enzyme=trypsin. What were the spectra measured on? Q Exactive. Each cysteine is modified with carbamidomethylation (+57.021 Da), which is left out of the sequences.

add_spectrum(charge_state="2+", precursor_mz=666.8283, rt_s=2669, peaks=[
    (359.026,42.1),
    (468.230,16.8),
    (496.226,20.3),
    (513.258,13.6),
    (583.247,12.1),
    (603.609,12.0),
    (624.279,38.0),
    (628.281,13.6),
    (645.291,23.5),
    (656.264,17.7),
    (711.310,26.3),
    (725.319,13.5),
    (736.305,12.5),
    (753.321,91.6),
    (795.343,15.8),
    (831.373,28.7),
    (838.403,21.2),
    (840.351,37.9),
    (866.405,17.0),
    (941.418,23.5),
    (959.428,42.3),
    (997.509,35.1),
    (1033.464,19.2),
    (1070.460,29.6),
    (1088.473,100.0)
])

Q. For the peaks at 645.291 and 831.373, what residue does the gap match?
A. They sit 186.082 apart, and that matches tryptophan (W) (residue mass 186.079).

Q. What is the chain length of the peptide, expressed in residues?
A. 11 amino acid residues.

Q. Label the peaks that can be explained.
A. 997.509 y8, 645.291 b6, 831.373 b7 +W, 959.428 b8 +Q, 1088.473 b9 +E, 941.418 b8-H2O, 1070.460 b9-H2O, 496.226 internal PPDW, 624.279 internal PPDWQ, 753.321 internal PPDWQE

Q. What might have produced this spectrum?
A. FTSPPDWQEIL
Match confidence: 99%

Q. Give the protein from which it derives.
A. ABC transporter E family member 2 (ABCE2, Q8LPJ4), residues 134 to 144.

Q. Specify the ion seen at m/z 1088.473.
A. The ion b9 gives the peak at m/z 1088.473; it corresponds to the first 9 residues (FTSPPDWQE), charge 1+.

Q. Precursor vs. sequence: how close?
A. theoretical_mz=666.8272; error=+1.7 ppm.